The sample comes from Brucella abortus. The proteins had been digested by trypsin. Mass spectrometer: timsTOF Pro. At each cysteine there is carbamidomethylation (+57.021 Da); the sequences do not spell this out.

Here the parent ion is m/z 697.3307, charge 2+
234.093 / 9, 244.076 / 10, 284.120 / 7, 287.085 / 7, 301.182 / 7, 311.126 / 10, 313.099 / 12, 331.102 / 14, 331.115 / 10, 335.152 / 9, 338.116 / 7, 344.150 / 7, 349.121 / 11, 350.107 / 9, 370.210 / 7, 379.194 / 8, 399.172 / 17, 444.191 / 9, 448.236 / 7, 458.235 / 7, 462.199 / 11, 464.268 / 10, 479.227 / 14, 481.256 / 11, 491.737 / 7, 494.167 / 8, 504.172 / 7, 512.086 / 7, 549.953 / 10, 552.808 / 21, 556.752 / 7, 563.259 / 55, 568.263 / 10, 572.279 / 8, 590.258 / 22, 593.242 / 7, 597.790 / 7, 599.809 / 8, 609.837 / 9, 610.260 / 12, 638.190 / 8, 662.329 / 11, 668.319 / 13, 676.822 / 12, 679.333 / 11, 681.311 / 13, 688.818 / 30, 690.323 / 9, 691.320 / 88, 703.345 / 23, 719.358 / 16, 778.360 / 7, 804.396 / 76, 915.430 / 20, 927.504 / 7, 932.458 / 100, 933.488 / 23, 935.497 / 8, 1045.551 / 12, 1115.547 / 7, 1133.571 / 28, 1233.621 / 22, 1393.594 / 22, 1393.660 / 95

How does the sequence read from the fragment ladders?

The precursor's neutral mass is 1392.647 Da, given m/z 697.3307 and charge 2+.

y-ion series, C-terminus onward, starting at 19.018 (water plus a proton):
y2 335.152: +316.134 = possibly C(+57.02) + R
y3 448.236: +113.084 = L/I
y4 563.259: +115.023 = D
y5 691.320: +128.061 = Q
y6 804.396: +113.076 = L/I
y7 932.458: +128.062 = Q
y8 1045.551: +113.093 = L/I
y10 1233.621: +188.070 = possibly G + M, or S + T
Step from the last y ion to MH+: 160.03 = C(+57.02)

Reading the b ions from the N-terminus, with a proton (1.007) as the start:
b(n) 349.121: +348.114 = an open gap
b(n) 462.199: +113.078 = L/I
b(n) 590.258: +128.059 = Q
b(n) 703.345: +113.087 = L/I

The steps fix C[188.070]LQLQDL[316.134], where a mass stands for residues that they leave open. Read L as L or I.

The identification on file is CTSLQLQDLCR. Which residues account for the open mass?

188.070 = TS (calculated 188.080)
316.134 = C(+57.02)R (calculated 316.132)
Total: 1392.649 Da calculated, 1392.647 Da from the precursor.

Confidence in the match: very high
Ion assignments:
234.093 → a2
244.076 → b2-H2O
331.102 → b3-H2O
335.152 → y2
349.121 → b3
370.210 → internal-QLQ
444.191 → b4-H2O
448.236 → y3
462.199 → b4
563.259 → y4
590.258 → b5
688.818 → p-NH3++
691.320 → y5
703.345 → b6
804.396 → y6
915.430 → y7-NH3
932.458 → y7
1045.551 → y8
1115.547 → y9-NH3
1233.621 → y10
1393.660 → p